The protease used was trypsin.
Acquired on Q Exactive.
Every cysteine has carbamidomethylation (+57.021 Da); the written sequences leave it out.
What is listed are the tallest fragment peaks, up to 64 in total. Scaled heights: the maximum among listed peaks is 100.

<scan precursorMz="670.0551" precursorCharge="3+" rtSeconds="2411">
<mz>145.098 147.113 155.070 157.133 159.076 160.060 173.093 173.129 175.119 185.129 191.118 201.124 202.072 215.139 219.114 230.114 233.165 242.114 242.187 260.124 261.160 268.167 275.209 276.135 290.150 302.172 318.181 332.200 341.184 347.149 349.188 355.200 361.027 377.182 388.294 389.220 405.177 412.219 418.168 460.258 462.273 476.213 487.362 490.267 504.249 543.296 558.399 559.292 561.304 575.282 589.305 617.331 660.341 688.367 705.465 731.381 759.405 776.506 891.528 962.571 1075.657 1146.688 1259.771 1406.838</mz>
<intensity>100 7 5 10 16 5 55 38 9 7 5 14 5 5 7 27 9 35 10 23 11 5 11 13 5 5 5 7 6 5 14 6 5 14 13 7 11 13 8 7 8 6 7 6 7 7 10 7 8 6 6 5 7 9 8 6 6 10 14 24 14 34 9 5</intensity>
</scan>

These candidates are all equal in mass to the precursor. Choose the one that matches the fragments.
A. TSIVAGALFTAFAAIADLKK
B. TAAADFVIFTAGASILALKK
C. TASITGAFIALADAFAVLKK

Answer: C

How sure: near certain, 99%
Fragment assignments:
- a2+, 145.098
- y1+, 147.113
- int. IA-CO, 157.133
- int. AS, 159.076
- b2+, 173.093
- int. SI-CO, 173.129
- int. IA, 185.129
- int. AF-CO, 191.118
- int. SI, 201.124
- int. IT, 215.139
- int. AF, 219.114
- int. TGA, 230.114
- int. FI-CO, 233.165
- b3-H2O+, 242.114
- int. LK, 242.187
- b3+, 260.124
- int. FI, 261.160
- y2+, 275.209
- int. GAF, 276.135
- int. AFA, 290.150
- int. SIT, 302.172
- int. FAV, 318.181
- int. AFI, 332.200
- b4-H2O+, 355.200
- int. TGAF, 377.182
- y3+, 388.294
- int. GAFI, 389.220
- int. ADAF, 405.177
- y4+, 487.362
- y5+, 558.399
- y6+, 705.465
- b8-H2O+, 731.381
- y7+, 776.506
- y8+, 891.528
- y9+, 962.571
- y10+, 1075.657
- y11+, 1146.688
- y12+, 1259.771
- y13+, 1406.838